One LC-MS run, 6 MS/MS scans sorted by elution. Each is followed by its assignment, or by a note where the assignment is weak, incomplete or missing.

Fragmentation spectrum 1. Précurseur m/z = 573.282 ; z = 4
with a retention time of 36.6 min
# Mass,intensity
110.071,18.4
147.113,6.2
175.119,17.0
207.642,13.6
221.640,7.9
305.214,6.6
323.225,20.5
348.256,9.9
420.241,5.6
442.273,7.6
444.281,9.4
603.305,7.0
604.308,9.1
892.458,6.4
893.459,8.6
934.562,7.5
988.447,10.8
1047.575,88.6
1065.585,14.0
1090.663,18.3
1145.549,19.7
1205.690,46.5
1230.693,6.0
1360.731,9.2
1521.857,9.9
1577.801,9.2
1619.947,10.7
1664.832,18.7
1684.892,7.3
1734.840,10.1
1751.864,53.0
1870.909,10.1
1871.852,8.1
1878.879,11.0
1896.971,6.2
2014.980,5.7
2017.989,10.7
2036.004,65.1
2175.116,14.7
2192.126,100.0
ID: not identified

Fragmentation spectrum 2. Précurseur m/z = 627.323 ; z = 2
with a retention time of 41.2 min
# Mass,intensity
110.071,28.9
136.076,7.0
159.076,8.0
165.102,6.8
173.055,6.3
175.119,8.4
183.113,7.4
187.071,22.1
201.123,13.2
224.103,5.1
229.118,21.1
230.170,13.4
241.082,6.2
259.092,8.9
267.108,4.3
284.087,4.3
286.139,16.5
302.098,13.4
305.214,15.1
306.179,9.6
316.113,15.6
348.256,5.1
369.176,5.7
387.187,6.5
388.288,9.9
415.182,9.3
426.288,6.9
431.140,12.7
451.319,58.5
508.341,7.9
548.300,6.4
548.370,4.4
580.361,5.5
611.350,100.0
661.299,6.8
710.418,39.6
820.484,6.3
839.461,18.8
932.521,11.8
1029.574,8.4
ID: LDGEEVC(+57.02)K(+304.21)
Confidence: near certain, 99%
Peak labels: 159.08 is internal GE-CO, 173.06 is internal DG, 187.07 is internal GE, 201.12 is a2, 229.12 is b2, 241.08 is internal EE-H2O, 259.09 is internal EE, 284.09 is internal DGE-H2O, 286.14 is b3, 302.10 is internal DGE, 305.21 is cleaved tag, 316.11 is internal GEE, 387.19 is a4, 415.18 is b4, 431.14 is internal DGEE, 451.32 is y1, 611.35 is y2, 710.42 is y3, 839.46 is y4

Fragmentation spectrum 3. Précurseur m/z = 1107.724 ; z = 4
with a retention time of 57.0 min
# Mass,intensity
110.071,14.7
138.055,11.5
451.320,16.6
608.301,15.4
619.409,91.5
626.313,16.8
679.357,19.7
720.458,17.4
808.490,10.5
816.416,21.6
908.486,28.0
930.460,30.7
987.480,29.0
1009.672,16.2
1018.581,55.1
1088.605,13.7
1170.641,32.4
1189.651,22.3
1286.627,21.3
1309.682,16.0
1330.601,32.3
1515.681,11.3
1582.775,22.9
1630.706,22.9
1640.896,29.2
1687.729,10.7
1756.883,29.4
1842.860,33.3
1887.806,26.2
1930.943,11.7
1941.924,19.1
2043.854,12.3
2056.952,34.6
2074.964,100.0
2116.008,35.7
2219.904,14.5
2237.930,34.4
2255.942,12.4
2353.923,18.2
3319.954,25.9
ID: (+304.21)-ASSEHNGPMDGQN(+0.98)GAES(+79.97)SPDPPK(+304.21)GGSQHTDSGEMEVD
Confidence: very likely, 90%
Peak labels: 110.07 is H immonium, 679.36 is b4, 816.42 is b5, 930.46 is b6, 987.48 is b7, 1330.60 is b10, 1515.68 is b12, 1630.71 is b13, 1687.73 is b14, 1887.81 is b16, 2043.85 is b18-H3PO4, 2056.95 is y17-H2O, 2074.96 is y17, 2255.94 is b20-H3PO4, 2353.92 is b20

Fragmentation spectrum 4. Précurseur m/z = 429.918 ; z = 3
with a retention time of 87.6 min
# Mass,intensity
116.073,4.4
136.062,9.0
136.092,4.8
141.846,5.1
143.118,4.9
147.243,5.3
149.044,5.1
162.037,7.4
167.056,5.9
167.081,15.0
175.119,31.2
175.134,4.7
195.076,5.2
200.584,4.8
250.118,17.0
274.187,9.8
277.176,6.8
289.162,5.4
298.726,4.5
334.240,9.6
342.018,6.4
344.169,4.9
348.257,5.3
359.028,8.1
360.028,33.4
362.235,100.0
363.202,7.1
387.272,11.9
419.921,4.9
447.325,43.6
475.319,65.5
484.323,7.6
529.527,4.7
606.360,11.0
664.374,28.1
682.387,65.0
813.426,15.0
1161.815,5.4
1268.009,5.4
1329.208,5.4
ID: (+304.21)-GIMES(-18.01)PIVR
Confidence: very likely, 85%
Peak labels: 167.08 is internal S(-18.01)P, 175.12 is y1, 274.19 is y2, 277.18 is y5^2+, 334.24 is a1, 362.24 is b1, 387.27 is y3, 447.33 is a2, 475.32 is b2, 484.32 is y4, 606.36 is b3, 664.37 is y6-H2O, 682.39 is y6, 813.43 is y7

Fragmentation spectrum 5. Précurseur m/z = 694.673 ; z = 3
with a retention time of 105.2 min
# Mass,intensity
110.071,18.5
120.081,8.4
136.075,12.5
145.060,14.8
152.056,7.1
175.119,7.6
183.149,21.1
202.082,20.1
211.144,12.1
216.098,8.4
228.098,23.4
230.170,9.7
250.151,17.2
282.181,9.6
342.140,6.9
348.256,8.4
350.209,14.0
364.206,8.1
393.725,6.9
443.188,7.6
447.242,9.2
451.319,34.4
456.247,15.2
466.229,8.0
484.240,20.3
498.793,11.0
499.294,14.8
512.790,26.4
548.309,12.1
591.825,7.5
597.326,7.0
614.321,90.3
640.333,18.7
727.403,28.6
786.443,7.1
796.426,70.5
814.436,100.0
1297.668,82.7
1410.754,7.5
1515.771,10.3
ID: (+304.21)-GHDLSPLASDILTNTS(+79.97)G
Confidence: likely, 75%
Other contenders: (+304.21)-GHDLSPLASDILT(+79.97)NTSG (long shot, 15%); (+304.21)-GHDLSPLASDILTNT(+79.97)SG (long shot, 10%)
The site of the modification is ambiguous.
Peak labels for the leading candidate: 110.07 is H immonium, 145.06 is y2-H3PO4, 183.15 is internal PL-CO, 211.14 is internal PL, 216.10 is internal TN, 250.15 is b2^2+, 282.18 is internal PLA, 364.21 is b4^2+, 447.24 is b6-H2O^2+, 456.25 is b6^2+, 484.24 is internal PLASD, 499.29 is b2, 512.79 is b7^2+, 548.31 is b8^2+, 591.83 is b9^2+, 597.33 is internal PLASDI, 614.32 is b3, 640.33 is b10-H2O^2+, 727.40 is b4, 786.44 is a5, 796.43 is b5-H2O, 814.44 is b5, 1297.67 is b10, 1410.75 is b11

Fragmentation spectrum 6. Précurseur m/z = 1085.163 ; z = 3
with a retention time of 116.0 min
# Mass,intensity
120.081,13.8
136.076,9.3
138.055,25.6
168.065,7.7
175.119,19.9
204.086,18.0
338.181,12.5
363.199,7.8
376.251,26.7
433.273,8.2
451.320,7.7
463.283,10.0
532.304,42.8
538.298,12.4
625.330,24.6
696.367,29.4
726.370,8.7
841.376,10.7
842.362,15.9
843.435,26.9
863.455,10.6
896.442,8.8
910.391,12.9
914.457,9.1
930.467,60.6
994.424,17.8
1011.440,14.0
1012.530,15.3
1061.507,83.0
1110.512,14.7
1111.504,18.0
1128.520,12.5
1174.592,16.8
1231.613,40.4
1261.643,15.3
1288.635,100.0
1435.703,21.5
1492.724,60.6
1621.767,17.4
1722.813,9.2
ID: (+304.21)-ASS(+79.97)PNSTVSNN(+0.98)STEGFGGIMSFASSLYR
Confidence: long shot, 35%
Other contenders: (+304.21)-ASS(+79.97)PNSTVSN(+0.98)NSTEGFGGIMSFASSLYR (long shot, 30%); (+304.21)-ASS(+79.97)PNSTVSNNSTEGFGGIMSFASSLYR selected as M+1 (long shot, 20%)
The 1 Da shift has two readings: isotope or deamidation.
Peak labels for the leading candidate: 120.08 is F immonium, 136.08 is Y immonium, 175.12 is y1, 338.18 is y2, 376.25 is b1, 463.28 is b2, 532.30 is b3-H3PO4, 538.30 is y4, 625.33 is y5, 696.37 is y6, 841.38 is b5, 843.44 is y7, 910.39 is b6-H2O, 930.47 is y8, 1011.44 is b7-H2O, 1061.51 is y9, 1110.51 is b8-H2O, 1111.50 is b8-NH3, 1128.52 is b8, 1174.59 is y10, 1231.61 is y11, 1288.64 is y12, 1435.70 is y13, 1492.72 is y14, 1621.77 is y15, 1722.81 is y16

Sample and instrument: The sample was prepared from Rattus norvegicus. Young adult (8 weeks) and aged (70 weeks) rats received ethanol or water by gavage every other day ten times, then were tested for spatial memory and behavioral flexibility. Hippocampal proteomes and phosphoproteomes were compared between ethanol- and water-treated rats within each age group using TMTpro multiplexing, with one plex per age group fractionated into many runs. Sample details: material: hippocampus; time: aged (70 weeks old at start); extract: phosphopeptide enrichment; tmt mix: ethanol gavage and water gavage rats; fraction: 11. Proteolysis was carried out with trypsin. For these measurements the instrument was Q Exactive HF.